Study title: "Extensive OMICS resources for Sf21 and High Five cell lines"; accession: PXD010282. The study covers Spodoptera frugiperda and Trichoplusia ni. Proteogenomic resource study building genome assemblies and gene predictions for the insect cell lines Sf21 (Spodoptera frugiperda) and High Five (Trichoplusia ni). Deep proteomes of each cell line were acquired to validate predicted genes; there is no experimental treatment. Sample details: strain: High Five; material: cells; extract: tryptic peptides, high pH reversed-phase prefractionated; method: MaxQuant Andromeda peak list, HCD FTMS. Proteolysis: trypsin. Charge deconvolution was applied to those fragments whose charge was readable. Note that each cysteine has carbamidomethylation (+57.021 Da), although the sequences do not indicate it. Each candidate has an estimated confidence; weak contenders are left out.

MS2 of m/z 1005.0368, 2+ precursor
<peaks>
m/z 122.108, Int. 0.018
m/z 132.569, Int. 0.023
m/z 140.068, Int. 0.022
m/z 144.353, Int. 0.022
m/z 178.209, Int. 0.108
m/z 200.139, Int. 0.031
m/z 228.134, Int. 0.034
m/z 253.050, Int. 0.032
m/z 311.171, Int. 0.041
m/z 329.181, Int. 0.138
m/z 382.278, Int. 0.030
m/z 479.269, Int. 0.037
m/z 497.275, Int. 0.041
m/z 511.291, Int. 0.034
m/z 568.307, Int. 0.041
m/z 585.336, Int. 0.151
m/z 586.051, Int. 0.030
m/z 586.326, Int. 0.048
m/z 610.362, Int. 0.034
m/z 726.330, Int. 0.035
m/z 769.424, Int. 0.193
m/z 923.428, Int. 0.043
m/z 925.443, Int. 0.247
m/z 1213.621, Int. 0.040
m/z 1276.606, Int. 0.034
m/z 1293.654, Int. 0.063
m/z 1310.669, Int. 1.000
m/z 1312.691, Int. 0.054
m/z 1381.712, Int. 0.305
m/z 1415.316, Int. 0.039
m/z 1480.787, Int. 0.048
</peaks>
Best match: ITNLSVAPGVSNSPSPNLNK (fairly high)
Modifications: none
Mass error: +0.1 ppm
Explained intensity: 71%
Cleavages seen: 7 of 19
Protein: Polycomb group protein Psc-like (LOC113501397, A0A7E5WCF4)
Location: 432-451
Protein's organism: Trichoplusia ni
Observed mass: 2008.059 Da
Annotation: y5 (585.336) | y7 (769.424) | y12 (1213.621) | y13 (1310.669) | y14 (1381.712) | y15 (1480.787) | b3 (329.181) | y5-NH3 (568.307) | y13-NH3 (1293.654) | b3-H2O (311.171) | b5-H2O (511.291) | b6-H2O (610.362) | int NL-CO (200.139) | int NL (228.134)